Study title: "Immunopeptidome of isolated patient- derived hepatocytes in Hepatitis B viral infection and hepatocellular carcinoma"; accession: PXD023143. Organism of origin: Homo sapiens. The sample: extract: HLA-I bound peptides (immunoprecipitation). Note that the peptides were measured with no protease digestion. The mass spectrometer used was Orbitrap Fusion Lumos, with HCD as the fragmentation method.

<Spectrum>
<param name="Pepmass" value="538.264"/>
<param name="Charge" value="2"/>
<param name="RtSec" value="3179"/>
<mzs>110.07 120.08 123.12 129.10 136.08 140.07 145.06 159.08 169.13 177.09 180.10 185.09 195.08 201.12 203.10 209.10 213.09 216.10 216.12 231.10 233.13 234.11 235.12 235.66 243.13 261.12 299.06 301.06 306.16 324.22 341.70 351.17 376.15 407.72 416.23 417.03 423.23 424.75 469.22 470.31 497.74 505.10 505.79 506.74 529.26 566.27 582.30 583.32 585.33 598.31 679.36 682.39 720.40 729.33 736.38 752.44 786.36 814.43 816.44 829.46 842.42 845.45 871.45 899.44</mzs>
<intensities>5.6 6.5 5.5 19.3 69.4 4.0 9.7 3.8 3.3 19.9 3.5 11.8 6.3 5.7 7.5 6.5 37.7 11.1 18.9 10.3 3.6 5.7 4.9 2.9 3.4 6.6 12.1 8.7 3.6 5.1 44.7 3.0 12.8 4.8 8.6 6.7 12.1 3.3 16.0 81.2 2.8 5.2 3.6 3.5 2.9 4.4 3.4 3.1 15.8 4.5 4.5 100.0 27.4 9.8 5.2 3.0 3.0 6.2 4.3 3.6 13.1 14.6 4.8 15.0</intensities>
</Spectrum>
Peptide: YPHAPYLGSA (prob. 0.99)
Molecular formula: C51H70N12O14
Matched intensity: 26%
Source protein: Vinexin (SORBS3, O60504)
Species: Homo sapiens
Neutral mass: 1074.513 Da
Fragment matches: 177.09 y2 +SA | 234.11 y3 +G | 261.12 b2 +YP | 469.22 b4 +HA | 566.27 b5 +P | 729.33 b6 +Y | 842.42 b7 +L | 899.44 b8 +G | 159.08 y2-H2O | 216.10 y3-H2O | 233.13 a2 | 814.43 a7 | 871.45 a8 | 529.26 prec-H2O 2+ | 306.16 internal-PHA | 679.36 internal-PHAPYL | 110.07 imm(H) | 136.08 imm(Y)